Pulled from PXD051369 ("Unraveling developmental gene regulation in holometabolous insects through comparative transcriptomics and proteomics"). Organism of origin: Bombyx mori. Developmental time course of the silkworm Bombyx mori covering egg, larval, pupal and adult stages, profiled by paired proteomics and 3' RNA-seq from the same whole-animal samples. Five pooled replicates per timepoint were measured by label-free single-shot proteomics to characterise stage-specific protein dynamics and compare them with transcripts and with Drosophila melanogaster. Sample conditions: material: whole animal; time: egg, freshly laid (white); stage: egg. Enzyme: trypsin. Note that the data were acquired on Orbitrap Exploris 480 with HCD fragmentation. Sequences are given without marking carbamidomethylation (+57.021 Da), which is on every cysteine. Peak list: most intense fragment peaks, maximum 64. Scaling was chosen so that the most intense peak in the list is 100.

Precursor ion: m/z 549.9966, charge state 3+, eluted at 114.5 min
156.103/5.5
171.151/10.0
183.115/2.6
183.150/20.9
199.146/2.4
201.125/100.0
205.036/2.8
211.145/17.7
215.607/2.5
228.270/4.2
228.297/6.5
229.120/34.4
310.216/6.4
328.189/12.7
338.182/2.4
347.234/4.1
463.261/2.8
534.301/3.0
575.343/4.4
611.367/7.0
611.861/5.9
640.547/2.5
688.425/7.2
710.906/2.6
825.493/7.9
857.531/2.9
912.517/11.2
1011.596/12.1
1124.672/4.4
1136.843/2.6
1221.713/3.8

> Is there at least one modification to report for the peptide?
Nope.

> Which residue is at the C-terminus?
K, lysine.

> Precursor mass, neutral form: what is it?
Neutral mass: 1646.968 Da; formula: (m/z − 1.00728) × 3.

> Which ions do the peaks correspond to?
VV-CO internal (171.15); PL-CO internal (183.15); VV internal (199.15); a2 (201.13); PL internal (211.15); b2 (229.12); VPL internal (310.22); b3 (328.19); SHL internal (338.18); y3 (347.23); y5 (575.34); y11²⁺ (611.37); y6 (688.43); y7 (825.49); y8 (912.52); y9 (1011.60); y10 (1124.67); y11 (1221.71)

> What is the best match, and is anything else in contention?
DIVVPLVSHLIDSLK (confidence 0.99)